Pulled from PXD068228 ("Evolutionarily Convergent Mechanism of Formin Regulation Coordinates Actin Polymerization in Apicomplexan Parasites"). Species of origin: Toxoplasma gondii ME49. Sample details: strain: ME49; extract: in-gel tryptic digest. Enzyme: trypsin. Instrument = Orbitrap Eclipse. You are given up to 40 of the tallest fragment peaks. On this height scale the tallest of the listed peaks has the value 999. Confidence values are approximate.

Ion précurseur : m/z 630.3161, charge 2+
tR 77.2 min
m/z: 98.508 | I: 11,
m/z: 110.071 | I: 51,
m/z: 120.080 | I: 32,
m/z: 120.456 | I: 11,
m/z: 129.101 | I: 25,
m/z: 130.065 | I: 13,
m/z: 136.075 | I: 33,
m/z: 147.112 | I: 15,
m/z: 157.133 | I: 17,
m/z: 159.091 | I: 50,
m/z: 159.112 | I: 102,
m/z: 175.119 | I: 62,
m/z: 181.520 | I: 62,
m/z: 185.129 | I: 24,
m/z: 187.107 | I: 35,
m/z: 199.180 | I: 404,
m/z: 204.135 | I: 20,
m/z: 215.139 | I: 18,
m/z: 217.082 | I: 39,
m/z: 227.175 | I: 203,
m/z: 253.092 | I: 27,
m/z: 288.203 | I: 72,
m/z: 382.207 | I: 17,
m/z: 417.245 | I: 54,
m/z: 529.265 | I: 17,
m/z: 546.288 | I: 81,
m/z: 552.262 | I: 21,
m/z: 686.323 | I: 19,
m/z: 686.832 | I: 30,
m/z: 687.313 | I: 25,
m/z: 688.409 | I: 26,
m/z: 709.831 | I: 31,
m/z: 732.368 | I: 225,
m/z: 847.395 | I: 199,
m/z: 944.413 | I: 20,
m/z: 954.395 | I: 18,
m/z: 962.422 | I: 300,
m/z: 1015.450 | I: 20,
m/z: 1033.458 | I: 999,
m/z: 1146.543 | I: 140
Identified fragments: [(175.12, "y1 +R"), (288.20, "y2 +L"), (417.25, "y3 +E"), (546.29, "y4 +E"), (732.37, "y5 +W"), (847.40, "y6 +D"), (962.42, "y7 +D"), (1033.46, "y8 +A"), (1146.54, "y9 +L"), (227.18, "b2 +LL"), (529.27, "y4-NH3"), (944.41, "y7-H2O"), (1015.45, "y8-H2O"), (199.18, "a2"), (157.13, "internal LA-CO"), (185.13, "internal LA"), (159.09, "Imm-W")]
Putative IDs:
- LLADDWEELR | near certain
Mods: none; Formula: C56H86N14O19; Monoisotopic mass: 1258.6194 Da; Error: -1.4 ppm; Bonds covered: 9 of 9; Source protein: Ubiquitin, putative (TGME49_248460, A0A125YL83); Residues: 157-166; Taxon: Toxoplasma gondii; Observed mass: 1258.618 Da